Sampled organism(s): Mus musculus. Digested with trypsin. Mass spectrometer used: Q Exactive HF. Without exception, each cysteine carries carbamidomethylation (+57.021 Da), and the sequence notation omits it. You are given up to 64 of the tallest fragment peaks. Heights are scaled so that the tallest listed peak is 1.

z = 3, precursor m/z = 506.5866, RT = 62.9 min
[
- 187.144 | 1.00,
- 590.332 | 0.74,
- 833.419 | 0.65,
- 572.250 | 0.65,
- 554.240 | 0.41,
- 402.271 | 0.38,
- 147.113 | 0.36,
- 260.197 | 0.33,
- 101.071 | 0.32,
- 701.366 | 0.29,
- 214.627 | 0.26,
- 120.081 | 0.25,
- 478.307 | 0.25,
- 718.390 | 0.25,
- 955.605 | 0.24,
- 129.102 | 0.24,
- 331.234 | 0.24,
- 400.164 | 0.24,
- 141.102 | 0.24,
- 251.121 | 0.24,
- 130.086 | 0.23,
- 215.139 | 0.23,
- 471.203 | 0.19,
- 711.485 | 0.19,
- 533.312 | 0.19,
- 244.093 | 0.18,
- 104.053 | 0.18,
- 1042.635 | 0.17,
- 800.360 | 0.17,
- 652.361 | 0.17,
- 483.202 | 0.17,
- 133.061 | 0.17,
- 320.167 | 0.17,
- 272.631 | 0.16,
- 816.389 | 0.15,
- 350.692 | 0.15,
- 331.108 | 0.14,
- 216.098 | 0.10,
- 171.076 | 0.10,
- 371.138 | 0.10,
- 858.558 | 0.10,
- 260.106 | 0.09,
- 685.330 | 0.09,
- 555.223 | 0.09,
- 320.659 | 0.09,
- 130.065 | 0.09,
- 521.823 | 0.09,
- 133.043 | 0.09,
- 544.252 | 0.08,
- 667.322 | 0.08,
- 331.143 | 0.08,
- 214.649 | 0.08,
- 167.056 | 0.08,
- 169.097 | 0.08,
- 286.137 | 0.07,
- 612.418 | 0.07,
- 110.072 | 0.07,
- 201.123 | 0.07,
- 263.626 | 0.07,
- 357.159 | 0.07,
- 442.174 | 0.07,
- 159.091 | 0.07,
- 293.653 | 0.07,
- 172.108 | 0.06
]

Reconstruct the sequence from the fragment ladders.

Precursor m/z 506.5866, charge 3+, neutral mass 1516.738 Da.

y ions in order from the C-terminus, measured from water plus a proton (19.018):
y1 147.113: +128.095 = K
y2 260.197: +113.084 = L/I
y3 331.234: +71.037 = A
y4 402.271: +71.037 = A
y5 533.312: +131.041 = M
y6 590.332: +57.020 = G
y7 718.390: +128.058 = Q
y8 833.419: +115.029 = D
From the final y ion to the full peptide (MH+): 684.33 = an unassigned stretch

The b ions, taken from the N-terminus, build up from a proton (1.007):
b2 169.097: +168.090 = a gap that fits A + P (order open)
b4 357.159: +188.062 = a gap that fits G + M, or S + T (order open)
b5 471.203: +114.044 = N
b6 572.250: +101.047 = T
b7 685.330: +113.080 = L/I
b8 800.360: +115.030 = D

Combined: <gap 168.090><gap 188.062>NTLDQGMAALK. These steps give only the mass of each gap. Mass does not tell L from I, so L stands for either.

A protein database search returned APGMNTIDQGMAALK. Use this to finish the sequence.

168.090 Da is AP, whose residues add up to 168.090.
188.062 Da is GM, whose residues add up to 188.062.
The whole peptide comes to 1516.738 Da, against 1516.738 measured.

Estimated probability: 99%
Interpreted peaks:
147.113	y1
260.197	y2
331.234	y3
402.271	y4
533.312	y5
590.332	y6
718.390	y7
833.419	y8
169.097	b2
357.159	b4
471.203	b5
572.250	b6
685.330	b7
800.360	b8
129.102	y1-18
130.086	y1-17
701.366	y7-17
816.389	y8-17
554.240	b6-18
555.223	b6-17
667.322	b7-18
141.102	a2
544.252	a6
187.144	internal TI-28
215.139	internal TI
216.098	internal NT
244.093	internal DQ
260.106	internal GMA
331.143	internal GMAA
400.164	internal PGMN
101.071	Q immonium
104.053	M immonium